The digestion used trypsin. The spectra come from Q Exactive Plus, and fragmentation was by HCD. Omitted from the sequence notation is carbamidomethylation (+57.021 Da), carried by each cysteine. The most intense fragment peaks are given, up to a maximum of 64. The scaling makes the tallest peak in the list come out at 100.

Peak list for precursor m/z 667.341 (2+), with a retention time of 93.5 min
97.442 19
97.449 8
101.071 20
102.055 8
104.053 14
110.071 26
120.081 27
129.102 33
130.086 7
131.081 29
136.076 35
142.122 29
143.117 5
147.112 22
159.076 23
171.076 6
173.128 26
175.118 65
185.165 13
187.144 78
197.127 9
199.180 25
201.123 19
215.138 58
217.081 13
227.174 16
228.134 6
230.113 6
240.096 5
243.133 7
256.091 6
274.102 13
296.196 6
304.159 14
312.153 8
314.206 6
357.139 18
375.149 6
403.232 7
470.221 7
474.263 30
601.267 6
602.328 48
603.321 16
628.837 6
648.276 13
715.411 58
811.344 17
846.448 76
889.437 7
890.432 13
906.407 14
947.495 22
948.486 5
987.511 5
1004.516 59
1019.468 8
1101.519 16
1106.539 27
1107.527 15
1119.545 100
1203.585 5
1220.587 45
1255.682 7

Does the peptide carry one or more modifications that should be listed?
No.

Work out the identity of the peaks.
y1	175.118
y2	304.159
y3	403.232
y4	474.263
y5	602.328
y6	715.411
y7	846.448
y8	947.495
y9	1004.516
y10	1119.545
y11	1220.587
b2	215.138
y10-H2O	1101.519
b2-H2O	197.127
b3-H2O	312.153
b5-H2O	470.221
b6-H2O	601.267
a2	187.144
internal-GT-CO	131.081
internal-GT	159.076
internal-TD	217.081
internal-TDG-H2O	256.091
internal-TDG	274.102
internal-TDGT	375.149
imm Q	101.071
imm E	102.055
imm M	104.053

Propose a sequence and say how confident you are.
ITDGTMLQAVER
Chance of being right: 99%

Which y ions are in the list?
y1, y2, y3, y4, y5, y6, y7, y8, y9, y10 and y11.

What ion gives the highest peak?
m/z 1119.545 is labelled y10, which refers to the last 10 residues (DGTMLQAVER), charge 1+.